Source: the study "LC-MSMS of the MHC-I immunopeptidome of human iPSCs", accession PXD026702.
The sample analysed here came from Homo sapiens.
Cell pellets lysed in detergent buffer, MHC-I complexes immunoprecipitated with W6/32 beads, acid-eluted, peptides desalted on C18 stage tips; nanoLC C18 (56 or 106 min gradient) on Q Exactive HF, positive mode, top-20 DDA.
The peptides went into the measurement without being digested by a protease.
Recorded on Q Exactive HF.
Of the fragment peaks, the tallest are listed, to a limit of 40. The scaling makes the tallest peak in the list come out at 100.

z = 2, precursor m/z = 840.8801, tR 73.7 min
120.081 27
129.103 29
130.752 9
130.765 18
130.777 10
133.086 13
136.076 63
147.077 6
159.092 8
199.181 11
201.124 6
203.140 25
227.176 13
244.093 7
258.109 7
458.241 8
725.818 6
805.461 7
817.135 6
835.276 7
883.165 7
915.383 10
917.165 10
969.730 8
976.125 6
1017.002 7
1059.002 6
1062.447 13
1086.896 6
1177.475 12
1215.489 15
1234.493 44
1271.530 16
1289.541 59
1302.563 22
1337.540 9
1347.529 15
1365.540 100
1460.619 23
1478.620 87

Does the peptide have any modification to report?
No reportable modification.

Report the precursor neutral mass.
1679.746 Da [(m/z − 1.00728) × 2].

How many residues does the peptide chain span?
It contains 15 residues.

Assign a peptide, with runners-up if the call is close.
GGEQEEERFDGMLLA
Confidence in the match: 99%

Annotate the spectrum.
120.081 -> Imm-F; 199.181 -> internal LL-CO; 203.140 -> y(2); 227.176 -> internal LL; 244.093 -> b(3); 258.109 -> internal EQ; 915.383 -> b(8); 1062.447 -> b(9); 1177.475 -> b(10); 1234.493 -> b(11); 1337.540 -> a(12); 1347.529 -> b(12)-H2O; 1365.540 -> b(12); 1460.619 -> b(13)-H2O; 1478.620 -> b(13)

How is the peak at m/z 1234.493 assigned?
The ion observed at m/z 1234.493 is b(11). It represents the first 11 residues (GGEQEEERFDG), charge 1+.

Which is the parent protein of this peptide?
Nuclear migration protein nudC (NUDC, Q9Y266), residues 2 to 16.

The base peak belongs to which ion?
It is b(12) at m/z 1365.540: the first 12 residues (GGEQEEERFDGM), charge 1+.

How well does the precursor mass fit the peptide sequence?
With a calculated m/z of 840.8803, the error comes to -0.3 ppm.